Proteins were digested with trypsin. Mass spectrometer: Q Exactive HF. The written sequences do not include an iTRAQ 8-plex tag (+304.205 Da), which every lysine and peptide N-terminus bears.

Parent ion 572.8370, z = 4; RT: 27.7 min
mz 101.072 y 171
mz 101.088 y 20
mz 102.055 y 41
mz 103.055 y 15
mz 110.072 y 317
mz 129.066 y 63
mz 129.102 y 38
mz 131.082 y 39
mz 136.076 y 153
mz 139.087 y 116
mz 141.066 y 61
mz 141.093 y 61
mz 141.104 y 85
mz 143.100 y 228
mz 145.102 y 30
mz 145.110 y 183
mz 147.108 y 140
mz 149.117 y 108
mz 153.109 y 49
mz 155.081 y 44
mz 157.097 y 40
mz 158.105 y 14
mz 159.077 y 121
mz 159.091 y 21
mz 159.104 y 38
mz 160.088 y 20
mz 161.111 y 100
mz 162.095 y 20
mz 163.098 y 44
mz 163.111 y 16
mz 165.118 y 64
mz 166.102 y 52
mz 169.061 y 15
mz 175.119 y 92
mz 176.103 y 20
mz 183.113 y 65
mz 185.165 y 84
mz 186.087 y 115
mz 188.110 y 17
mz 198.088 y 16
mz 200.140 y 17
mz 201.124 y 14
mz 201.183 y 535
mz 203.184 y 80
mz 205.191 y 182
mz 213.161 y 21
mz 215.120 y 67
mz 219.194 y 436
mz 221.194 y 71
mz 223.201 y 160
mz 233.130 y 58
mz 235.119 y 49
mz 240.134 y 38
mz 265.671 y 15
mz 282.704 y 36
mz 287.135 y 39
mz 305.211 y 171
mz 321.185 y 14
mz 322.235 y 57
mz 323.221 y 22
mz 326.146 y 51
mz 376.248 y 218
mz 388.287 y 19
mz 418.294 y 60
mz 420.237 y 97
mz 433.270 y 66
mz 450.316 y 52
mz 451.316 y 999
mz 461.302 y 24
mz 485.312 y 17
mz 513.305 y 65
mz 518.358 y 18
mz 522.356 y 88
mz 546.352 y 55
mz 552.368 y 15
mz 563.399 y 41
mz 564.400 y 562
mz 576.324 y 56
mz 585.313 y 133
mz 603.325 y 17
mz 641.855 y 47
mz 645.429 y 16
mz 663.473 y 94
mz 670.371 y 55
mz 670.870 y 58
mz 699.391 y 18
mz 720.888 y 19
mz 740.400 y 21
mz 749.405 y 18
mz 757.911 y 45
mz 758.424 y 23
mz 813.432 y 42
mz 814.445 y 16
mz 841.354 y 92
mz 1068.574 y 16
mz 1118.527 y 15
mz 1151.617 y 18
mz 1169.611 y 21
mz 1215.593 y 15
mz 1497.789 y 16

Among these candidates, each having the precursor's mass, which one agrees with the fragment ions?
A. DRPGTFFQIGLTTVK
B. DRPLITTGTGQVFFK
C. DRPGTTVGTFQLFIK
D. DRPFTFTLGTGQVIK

It's D: DRPFTFTLGTGQVIK. Ion matches (b and y): 2 for A, 2 for B, 4 for C and 14 for D.

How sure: confident, 99%
Identified fragments: y1 = 451.316; y2 = 564.400; y2^2+ = 282.704; y3 = 663.473; b1 = 420.237; b6 = 1068.574; b7 = 1169.611; b7^2+ = 585.313; b8^2+ = 641.855; b9^2+ = 670.371; b10^2+ = 720.888; b11 = 1497.789; b11^2+ = 749.405; b12^2+ = 813.432; b7-H2O = 1151.617; b11-H2O^2+ = 740.400; TGQ internal = 287.135; imm Q = 101.072; intact tag = 305.211; b9^2+ M+1 = 670.870